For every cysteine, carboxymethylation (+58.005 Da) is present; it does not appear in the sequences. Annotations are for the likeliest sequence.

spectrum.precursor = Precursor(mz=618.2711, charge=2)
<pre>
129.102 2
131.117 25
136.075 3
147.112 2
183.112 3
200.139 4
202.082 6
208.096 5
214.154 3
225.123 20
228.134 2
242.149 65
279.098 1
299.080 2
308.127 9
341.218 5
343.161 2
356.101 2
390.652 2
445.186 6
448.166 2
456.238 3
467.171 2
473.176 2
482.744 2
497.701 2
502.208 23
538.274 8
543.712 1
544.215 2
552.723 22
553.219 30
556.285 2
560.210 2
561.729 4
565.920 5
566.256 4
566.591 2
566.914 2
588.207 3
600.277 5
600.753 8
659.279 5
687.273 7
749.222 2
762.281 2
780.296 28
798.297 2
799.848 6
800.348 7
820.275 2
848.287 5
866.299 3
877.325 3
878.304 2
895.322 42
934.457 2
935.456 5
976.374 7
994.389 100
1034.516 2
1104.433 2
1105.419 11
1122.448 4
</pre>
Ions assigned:
994.389: y8
242.149: b2
895.322: y7
553.219: y9-NH3²⁺
780.296: y6
502.208: y4
552.723: y9-H2O²⁺
225.123: b2-NH3
1105.419: y9-NH3
308.127: y2
976.374: y8-H2O
445.186: y3
341.218: b3
1122.448: y9
561.729: y9²⁺
200.139: int(QV-CO)
214.154: a2
136.075: imm(Y)
448.166: y7²⁺
129.102: y1-H2O
878.304: y7-NH3
497.701: y8²⁺
390.652: y6²⁺
356.101: int(GHC)
147.112: y1
1104.433: y9-H2O
473.176: int(YDGH)
299.080: int(HC)
762.281: y6-H2O
228.134: int(QV)
343.161: int(QVD)
279.098: int(DY)
Ranked matches:
* IQVDYDGHCK	0.99
Molecular formula: C52H78N14O19S | Monoisotopic mass: 1234.5288 Da | Error: -1.0 ppm | Share of listed intensity explained: 75% | Bonds covered: 8 of 9 | Taxon: Homo sapiens | Neutral mass: 1234.528 Da

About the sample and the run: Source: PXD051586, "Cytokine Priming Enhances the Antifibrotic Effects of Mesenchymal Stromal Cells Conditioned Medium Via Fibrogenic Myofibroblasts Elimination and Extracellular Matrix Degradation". Sample origin: Homo sapiens. Sample details: strain: adipose-derived mesenchymal stromal cells; material: conditioned medium; treatment: none (resting); extract: proteins retained on 3 kDa filter. Digestion protease: trypsin. The mass spectrometer used for acquisition was Orbitrap Fusion.